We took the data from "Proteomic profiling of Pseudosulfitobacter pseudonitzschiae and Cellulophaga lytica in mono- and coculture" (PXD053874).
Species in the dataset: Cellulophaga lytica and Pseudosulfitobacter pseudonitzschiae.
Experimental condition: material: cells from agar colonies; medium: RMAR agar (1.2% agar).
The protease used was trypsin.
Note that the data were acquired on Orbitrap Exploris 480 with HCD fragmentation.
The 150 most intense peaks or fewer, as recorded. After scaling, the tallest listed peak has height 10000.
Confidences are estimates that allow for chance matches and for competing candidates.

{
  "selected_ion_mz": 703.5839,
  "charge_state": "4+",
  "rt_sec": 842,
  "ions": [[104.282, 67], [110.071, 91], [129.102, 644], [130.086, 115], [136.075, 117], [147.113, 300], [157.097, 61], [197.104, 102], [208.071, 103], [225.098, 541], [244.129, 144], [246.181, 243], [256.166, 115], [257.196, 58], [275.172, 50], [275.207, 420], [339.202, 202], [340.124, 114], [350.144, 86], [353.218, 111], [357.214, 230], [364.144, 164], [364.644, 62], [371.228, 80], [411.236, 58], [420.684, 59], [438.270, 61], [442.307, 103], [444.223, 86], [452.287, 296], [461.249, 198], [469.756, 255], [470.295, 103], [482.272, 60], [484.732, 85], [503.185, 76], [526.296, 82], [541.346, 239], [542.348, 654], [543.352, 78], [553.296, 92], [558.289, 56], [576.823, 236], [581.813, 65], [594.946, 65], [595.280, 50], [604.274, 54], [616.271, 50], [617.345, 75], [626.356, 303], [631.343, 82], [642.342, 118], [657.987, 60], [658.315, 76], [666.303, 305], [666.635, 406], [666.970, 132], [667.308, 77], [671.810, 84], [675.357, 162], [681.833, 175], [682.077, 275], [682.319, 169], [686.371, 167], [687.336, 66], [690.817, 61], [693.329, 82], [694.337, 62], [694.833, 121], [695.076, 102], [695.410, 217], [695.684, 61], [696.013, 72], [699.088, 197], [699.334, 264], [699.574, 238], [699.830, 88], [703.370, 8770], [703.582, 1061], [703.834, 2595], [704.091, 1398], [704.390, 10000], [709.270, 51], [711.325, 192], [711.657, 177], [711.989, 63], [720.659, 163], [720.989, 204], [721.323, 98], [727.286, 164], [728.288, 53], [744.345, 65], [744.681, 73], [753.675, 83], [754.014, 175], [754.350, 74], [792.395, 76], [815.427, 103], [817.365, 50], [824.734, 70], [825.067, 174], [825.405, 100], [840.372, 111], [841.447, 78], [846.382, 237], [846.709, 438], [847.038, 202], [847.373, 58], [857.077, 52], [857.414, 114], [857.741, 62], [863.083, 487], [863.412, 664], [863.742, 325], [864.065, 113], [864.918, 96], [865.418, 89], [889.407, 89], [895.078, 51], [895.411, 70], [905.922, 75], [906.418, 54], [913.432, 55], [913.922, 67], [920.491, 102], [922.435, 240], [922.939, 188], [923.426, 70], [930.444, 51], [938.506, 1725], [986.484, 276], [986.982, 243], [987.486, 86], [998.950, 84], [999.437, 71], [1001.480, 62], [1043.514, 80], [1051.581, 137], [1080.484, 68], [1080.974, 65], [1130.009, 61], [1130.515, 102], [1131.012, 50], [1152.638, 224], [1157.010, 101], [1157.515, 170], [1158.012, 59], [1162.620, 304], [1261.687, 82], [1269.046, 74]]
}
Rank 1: SHDYSHIKDSYRPSHADYVYDKK
Conf.: high, 99%
Monoisotopic mass: 2810.3049 Da
Mass error: +0.6 ppm
Intensity explained: 34%
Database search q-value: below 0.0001
Protein: Chorismate synthase (aroC, F0RBJ0)
Organism: Cellulophaga lytica
Precursor neutral mass: 2810.306 Da
Residues the ladder does not order: S1-H2, S5-H6, S10-H15, Y20-D21
Fragment matches: precursor^4+ isotope = 703.834; precursor^4+ 2nd isotope = 704.091; precursor^4+ = 703.582; y21^3+ isotope = 863.412; y1-H2O = 129.102; b2 = 225.098; y21^3+ = 863.083; b21^3+ isotope = 846.709; y2 = 275.207; b17^3+ isotope = 666.635; y21^3+ 2nd isotope = 863.742; b17^3+ = 666.303; y1 = 147.113; y16^2+ = 986.484; precursor-NH3^4+ = 699.334; y16^2+ isotope = 986.982; y15^2+ = 922.435; b21^3+ = 846.382; b18^3+ isotope = 720.989; b21^3+ 2nd isotope = 847.038; precursor-H2O^4+ = 699.088; y15^2+ isotope = 922.939; b19^3+ isotope = 754.014; y20^3+ isotope = 825.067; b6^2+ = 364.144; b6 = 727.286; b18^3+ = 720.659; b17^3+ 2nd isotope = 666.970; imm. Y = 136.075; y1-NH3 = 130.086; b3 = 340.124; b7 = 840.372; y6 = 815.427; b19^2+ isotope = 1130.515; a2 = 197.104; y20^3+ 2nd isotope = 825.405; b18^3+ 2nd isotope = 721.323; y14^2+ = 864.918; y4 = 553.296; imm. H = 110.071; y14^2+ isotope = 865.418; y16^2+ 2nd isotope = 987.486; b8^2+ = 484.732; b17^2+ = 998.950; b19^3+ = 753.675; b17^3+ 3rd isotope = 667.308; b4 = 503.185; y16^3+ isotope = 658.315; b15^2+ = 905.922; b19^3+ 2nd isotope = 754.350; b21^2+ = 1269.046; y17^3+ isotope = 696.013; y20^3+ = 824.734; b18^2+ = 1080.484; y15-NH3^2+ = 913.922; y8 = 1001.480; b6^2+ isotope = 364.644; b19^2+ = 1130.009; y17^3+ = 695.684; y16^3+ = 657.987; b7^2+ = 420.684; y2-H2O = 257.196; b21^3+ 3rd isotope = 847.373; y7-NH3 = 913.432; b15^2+ isotope = 906.418; b15^3+ = 604.274; b6 isotope = 728.288; b6-H2O = 709.270; y7 = 930.444; b19^2+ 2nd isotope = 1131.012
Likely co-fragmented peptide: GVVTLPHGTGKDVK [z=2] - b2 = 157.097; y2 = 246.181; b3 = 256.166; b4 = 357.214; b5 = 470.295; y7 = 704.390; y8 = 841.447; y9 = 938.506; y11 = 1152.638; b12 = 1162.620; b13 = 1261.687